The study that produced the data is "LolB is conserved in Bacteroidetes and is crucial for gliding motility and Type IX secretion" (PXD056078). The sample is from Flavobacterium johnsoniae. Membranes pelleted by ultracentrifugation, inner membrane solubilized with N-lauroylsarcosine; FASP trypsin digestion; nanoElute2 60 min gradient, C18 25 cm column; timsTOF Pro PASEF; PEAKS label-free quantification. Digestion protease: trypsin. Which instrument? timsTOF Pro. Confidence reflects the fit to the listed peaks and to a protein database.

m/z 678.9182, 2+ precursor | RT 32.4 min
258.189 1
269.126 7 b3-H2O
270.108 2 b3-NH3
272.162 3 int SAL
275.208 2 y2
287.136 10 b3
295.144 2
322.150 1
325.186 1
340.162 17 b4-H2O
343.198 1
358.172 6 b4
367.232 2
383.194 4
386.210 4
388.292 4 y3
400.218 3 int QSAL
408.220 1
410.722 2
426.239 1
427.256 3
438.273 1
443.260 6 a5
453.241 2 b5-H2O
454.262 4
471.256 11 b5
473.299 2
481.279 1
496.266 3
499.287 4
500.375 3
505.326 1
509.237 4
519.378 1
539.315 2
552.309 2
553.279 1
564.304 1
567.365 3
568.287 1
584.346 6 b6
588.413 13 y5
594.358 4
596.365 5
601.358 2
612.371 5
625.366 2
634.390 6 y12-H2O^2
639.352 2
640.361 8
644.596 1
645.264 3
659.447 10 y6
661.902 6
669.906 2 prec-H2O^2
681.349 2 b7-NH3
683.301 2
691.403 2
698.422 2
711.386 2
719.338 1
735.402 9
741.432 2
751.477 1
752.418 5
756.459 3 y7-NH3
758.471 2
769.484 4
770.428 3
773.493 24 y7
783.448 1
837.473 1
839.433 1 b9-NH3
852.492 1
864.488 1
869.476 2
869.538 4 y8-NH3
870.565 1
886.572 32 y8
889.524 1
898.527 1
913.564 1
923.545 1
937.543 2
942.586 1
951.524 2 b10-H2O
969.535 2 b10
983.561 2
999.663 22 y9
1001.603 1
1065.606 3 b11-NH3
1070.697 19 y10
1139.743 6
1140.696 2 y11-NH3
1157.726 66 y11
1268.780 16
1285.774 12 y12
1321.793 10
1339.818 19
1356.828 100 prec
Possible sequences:
1) AQSALLNASILKK [high]
Precursor mass error: +6.0 ppm | Share of listed intensity explained: 66% | Bonds covered: 10 of 12 | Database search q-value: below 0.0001 | Neutral mass: 1355.822 Da | Stretches of unproven order: S9-I10